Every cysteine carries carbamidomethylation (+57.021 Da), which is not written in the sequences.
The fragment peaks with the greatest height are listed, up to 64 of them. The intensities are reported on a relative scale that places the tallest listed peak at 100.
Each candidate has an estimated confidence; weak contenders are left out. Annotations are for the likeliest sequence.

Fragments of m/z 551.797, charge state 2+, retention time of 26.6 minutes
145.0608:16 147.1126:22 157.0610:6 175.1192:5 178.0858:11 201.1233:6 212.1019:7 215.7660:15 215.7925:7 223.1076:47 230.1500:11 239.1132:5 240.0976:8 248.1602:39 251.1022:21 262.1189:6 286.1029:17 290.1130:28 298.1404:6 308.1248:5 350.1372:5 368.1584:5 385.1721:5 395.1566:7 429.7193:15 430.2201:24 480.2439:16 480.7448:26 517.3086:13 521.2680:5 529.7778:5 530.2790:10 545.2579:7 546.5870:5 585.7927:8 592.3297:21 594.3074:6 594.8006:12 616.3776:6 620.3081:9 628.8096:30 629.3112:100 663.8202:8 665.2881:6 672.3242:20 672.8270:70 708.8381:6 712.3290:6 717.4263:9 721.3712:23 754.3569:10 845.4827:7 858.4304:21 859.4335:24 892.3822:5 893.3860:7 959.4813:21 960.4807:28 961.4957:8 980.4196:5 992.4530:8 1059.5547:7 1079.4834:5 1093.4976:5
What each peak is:
mz,ion
175.1192,y1
517.3086,y4
616.3776,y5
717.4263,y6
845.4827,y7
240.0976,b2-H2O
368.1584,b3-H2O
Best match: EQQTVTQLR
Probability: 90%
Could also be: none found
Theoretical neutral mass: 1101.5778 Da
Intensity explained: 6%
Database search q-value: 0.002
Observed mass: 1101.579 Da

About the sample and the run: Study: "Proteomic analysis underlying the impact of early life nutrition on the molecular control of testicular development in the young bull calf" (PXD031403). Sample: Bos taurus. Conditions of this sample: material: testes parenchyma. enzyme=trypsin. Tandem mass spectra were obtained on Q Exactive by means of HCD fragmentation.